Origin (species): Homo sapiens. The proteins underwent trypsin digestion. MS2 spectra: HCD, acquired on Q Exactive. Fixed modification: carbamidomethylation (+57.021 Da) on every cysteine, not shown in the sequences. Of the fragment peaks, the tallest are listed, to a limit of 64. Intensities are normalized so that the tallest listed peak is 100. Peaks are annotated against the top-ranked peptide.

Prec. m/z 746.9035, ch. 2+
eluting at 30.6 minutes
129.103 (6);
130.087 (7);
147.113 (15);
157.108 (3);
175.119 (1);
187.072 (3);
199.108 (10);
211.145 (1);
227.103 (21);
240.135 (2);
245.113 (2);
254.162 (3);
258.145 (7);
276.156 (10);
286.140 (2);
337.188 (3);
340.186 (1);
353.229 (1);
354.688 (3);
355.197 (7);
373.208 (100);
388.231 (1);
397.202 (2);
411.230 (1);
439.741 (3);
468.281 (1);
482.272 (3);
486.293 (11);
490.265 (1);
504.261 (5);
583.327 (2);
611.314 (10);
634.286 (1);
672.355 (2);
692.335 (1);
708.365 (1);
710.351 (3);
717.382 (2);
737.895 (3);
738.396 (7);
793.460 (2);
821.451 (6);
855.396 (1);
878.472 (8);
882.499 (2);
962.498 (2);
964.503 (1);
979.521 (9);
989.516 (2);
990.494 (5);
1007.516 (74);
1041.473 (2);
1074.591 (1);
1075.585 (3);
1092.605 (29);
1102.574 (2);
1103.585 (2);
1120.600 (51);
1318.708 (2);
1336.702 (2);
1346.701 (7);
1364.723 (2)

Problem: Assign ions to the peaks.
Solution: 147.11: y1 | 276.16: y2 | 373.21: y3 | 486.29: y4 | 672.36: y6 | 882.50: y8 | 1336.70: y12 | 254.16: b2 | 353.23: b3 | 482.27: b4 | 611.31: b5 | 708.37: b6 | 354.69: b6++ | 821.45: b7 | 411.23: b7++ | 878.47: b8 | 439.74: b8++ | 1007.52: b9 | 504.26: b9++ | 1120.60: b10 | 1346.70: b12 | 129.10: y1-H2O | 130.09: y1-NH3 | 258.15: y2-H2O | 355.20: y3-H2O | 468.28: y4-H2O | 990.49: b9-NH3 | 793.46: a7 | 979.52: a9 | 1092.61: a10 | 1318.71: a12 | 737.90: prec-H2O++ | 738.40: prec-NH3++ | 187.07: GE internal | 199.11: Q[Deamidated]P-CO internal | 211.15: PL internal | 227.10: Q[Deamidated]P internal | 340.19: Q[Deamidated]PL internal

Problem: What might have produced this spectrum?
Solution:
1) RPVEQ[Deamidated]PLGEIPEK, confident, 99%

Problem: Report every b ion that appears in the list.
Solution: b2, b3, b4, b5, b6, b7, b8, b9, b10 and b12.

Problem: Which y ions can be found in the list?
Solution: y1, y2, y3, y4, y6, y8 and y12.

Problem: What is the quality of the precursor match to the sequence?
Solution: The computed m/z is 746.9039; the error is therefore -0.6 ppm.

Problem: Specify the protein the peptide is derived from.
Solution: Gap junction alpha-8 protein (GJA8, P48165), residues 238 to 250.